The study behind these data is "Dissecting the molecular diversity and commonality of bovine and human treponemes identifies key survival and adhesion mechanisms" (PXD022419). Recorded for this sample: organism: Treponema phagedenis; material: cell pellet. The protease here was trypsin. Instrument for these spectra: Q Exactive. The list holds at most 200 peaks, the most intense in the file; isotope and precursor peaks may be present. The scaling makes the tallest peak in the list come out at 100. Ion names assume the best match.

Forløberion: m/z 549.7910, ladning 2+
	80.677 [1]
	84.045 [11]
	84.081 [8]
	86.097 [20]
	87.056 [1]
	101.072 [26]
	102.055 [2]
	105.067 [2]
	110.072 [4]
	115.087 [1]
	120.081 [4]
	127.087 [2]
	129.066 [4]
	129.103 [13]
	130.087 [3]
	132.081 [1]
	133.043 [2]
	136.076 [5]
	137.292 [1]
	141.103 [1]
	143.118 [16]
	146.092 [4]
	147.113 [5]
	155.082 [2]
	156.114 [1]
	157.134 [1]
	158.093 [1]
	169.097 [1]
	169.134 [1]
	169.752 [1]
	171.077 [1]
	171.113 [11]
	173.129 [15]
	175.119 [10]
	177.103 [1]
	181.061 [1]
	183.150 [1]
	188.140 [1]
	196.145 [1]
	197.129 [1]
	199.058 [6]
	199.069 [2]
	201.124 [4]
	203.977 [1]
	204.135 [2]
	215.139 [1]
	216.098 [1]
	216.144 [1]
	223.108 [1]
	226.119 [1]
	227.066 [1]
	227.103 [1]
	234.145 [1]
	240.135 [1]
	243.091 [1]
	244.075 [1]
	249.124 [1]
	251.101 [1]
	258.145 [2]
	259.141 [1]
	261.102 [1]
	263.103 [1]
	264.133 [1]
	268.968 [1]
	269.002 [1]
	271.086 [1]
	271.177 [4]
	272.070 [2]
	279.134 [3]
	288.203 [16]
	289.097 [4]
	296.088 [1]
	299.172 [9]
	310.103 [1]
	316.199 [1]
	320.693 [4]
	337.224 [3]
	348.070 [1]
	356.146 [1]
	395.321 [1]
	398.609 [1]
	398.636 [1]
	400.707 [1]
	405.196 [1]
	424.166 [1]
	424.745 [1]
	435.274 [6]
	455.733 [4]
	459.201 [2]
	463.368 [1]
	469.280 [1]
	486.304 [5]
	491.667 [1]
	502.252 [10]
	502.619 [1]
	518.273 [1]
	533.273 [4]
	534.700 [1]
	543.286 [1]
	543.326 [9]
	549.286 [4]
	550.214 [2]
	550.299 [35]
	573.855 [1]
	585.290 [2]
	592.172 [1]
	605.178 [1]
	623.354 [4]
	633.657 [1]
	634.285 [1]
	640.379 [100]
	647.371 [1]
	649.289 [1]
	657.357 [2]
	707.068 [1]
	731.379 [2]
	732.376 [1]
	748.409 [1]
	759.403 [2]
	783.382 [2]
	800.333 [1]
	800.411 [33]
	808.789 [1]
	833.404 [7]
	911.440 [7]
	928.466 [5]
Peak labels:
| m/z | ion |
|---|---|
| 84.045 | Q-NH3 immonium |
| 86.097 | L/I immonium |
| 101.072 | Q immonium |
| 127.087 | PG-CO internal |
| 133.043 | C(cam) immonium |
| 143.118 | a2 |
| 155.082 | PG internal |
| 158.093 | y1-NH3 |
| 171.113 | b2 |
| 175.119 | y1 |
| 197.129 | IT-H2O internal |
| 215.139 | IT internal |
| 259.141 | y2-NH3 |
| 261.102 | QC(cam)-CO internal |
| 271.177 | a3 |
| 289.097 | QC(cam) internal |
| 299.172 | b3 |
| 320.693 | y6++ |
| 400.707 | y7++ |
| 455.733 | y8-H2O++ |
| 459.201 | b4 |
| 469.280 | y4-NH3 |
| 486.304 | y4 |
| 543.326 | y5 |
| 623.354 | y6-NH3 |
| 640.379 | y6 |
| 783.382 | y7-NH3 |
| 800.411 | y7 |
| 911.440 | y8-NH3 |
| 928.466 | y8 |
First choice: GLQC(cam)PGPITR, confident, 98%
Mods: carbamidomethylation on C4
Chemical formula: C46H79N15O14S
Order taken from the database: G1-L2, P7-T9